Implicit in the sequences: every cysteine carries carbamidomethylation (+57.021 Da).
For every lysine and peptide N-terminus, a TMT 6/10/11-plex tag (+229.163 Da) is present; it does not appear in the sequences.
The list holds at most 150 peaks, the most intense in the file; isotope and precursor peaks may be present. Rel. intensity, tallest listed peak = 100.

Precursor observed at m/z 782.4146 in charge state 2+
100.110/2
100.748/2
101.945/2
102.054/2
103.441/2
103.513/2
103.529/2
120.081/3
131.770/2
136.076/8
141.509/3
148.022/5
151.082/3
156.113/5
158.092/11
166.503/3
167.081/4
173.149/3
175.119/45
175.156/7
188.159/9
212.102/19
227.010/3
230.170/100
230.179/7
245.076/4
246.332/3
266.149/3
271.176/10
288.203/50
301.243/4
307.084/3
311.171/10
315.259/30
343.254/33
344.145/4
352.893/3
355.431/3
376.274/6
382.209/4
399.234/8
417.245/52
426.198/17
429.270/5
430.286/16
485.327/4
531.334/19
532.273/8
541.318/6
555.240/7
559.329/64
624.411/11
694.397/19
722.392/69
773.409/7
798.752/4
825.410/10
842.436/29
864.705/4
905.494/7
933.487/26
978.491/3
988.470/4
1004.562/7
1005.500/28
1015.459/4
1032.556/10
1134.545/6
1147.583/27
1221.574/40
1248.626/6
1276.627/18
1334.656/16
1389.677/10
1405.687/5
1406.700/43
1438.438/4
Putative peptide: LSEYPNVDELR
How sure: firm, 99%
Also possible: none
Share of listed intensity explained: 80%
Protein match: Rho guanine nucleotide exchange factor 12 (Arhgef12, Q8R4H2)
Position in protein: 1001-1011
Protein's organism: Mus musculus
Stretches of unproven order: P5-N6
Fragment ions:
ion	m/z
immonium E	102.054
immonium Y	136.076
y_1-NH3	158.092
y_1	175.119
int PN	212.102
cleaved tag	230.170
int DE	245.076
y_2-NH3	271.176
y_2	288.203
int PNV	311.171
a_1	315.259
b_1	343.254
int VDE	344.145
y_3-H2O	399.234
y_3	417.245
int PNVD	426.198
b_2	430.286
a_3	531.334
y_4	532.273
b_3-H2O	541.318
int PNVDE	555.240
b_3	559.329
a_4	694.397
b_4	722.392
precursor-H2O²⁺	773.409
y_7-NH3	825.410
y_7	842.436
a_6	905.494
b_6	933.487
y_8-NH3	988.470
a_7	1004.562
y_8	1005.500
b_7	1032.556
y_9	1134.545
b_8	1147.583
y_10	1221.574
a_9	1248.626
b_9	1276.627

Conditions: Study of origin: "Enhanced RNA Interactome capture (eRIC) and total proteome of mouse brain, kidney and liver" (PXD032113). Organism: Mus musculus. Cleavage enzyme: trypsin. Data acquired on Orbitrap Fusion Lumos.